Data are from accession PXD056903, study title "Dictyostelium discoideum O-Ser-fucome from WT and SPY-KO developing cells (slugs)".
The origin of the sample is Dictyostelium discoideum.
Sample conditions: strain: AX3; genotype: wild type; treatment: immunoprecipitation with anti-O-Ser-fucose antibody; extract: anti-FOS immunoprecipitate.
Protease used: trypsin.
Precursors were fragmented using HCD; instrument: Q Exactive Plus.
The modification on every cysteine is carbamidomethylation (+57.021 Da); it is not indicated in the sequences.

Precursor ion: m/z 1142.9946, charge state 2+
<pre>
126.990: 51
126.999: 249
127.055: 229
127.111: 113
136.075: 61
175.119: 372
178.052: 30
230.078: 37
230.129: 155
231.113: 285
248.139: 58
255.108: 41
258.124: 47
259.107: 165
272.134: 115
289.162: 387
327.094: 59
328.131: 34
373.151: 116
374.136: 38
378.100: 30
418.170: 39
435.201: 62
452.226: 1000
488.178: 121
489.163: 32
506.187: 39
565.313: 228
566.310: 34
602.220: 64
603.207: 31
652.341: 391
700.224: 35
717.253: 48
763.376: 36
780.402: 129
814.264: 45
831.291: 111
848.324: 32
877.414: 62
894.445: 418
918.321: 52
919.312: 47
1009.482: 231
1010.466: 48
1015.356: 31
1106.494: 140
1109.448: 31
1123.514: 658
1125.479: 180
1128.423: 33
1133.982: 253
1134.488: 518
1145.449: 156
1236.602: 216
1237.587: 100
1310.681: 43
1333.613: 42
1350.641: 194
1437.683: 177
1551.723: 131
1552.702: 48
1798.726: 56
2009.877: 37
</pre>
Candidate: QFDDNNNSNINDNQSIYNR [secure, 99%]
PTMs: none; Molecular formula: C92H137N31O38; Calculated monoisotopic mass: 2283.9741 Da; Precursor error: +0.2 ppm; Share of listed intensity explained: 77%; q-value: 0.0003; Protein: Nuclear pore complex protein DDB_G0274915 (DDB_G0274915, Q555D2); Precursor neutral mass: 2283.975 Da; Residues the ladder does not order: Q1-F2
Interpreted peaks: 136.075 = immonium Y; 175.119 = y1; 230.078 = int(DN); 248.139 = a2; 258.124 = b2-18; 259.107 = b2-17; 272.134 = y2-17; 289.162 = y2; 373.151 = b3-18; 374.136 = b3-17; 435.201 = y3-17; 452.226 = y3; 488.178 = b4-18; 489.163 = b4-17; 506.187 = b4; 565.313 = y4; 602.220 = b5-18; 603.207 = b5-17; 652.341 = y5; 717.253 = b6-17; 763.376 = y6-17; 780.402 = y6; 831.291 = b7-17; 848.324 = b7; 877.414 = y7-17; 894.445 = y7; 918.321 = b8-17; 1009.482 = y8; 1106.494 = y9-17; 1123.514 = y9; 1133.982 = precursor-18^2; 1134.488 = precursor-17^2; 1145.449 = b10-17; 1236.602 = y10; 1333.613 = y11-17; 1350.641 = y11; 1437.683 = y12; 1551.723 = y13; 2009.877 = y17